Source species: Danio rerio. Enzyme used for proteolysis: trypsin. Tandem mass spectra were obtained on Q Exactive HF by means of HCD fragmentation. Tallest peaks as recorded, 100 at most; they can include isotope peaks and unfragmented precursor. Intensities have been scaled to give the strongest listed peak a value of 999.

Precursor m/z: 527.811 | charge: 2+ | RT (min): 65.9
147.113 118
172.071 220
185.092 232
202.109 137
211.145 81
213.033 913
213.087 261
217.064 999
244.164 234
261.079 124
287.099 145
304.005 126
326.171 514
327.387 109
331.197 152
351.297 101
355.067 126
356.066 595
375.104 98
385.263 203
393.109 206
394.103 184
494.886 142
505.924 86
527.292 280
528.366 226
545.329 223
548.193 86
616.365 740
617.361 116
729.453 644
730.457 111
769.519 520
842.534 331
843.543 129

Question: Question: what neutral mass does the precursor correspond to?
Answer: 1053.607 Da, found by subtracting 1.00728 from the m/z and multiplying the difference by 2.

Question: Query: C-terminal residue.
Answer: Lysine, i.e. K.

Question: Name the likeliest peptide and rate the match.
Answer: DPLLATISPK
Confidence: secure

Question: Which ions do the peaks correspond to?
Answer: 147.11 (y1), 244.16 (y2), 331.20 (y3), 545.33 (y5), 616.37 (y6), 729.45 (y7), 842.53 (y8), 213.09 (b2), 326.17 (b3), 185.09 (a2), 730.46 (y7+i), 843.54 (y8+i)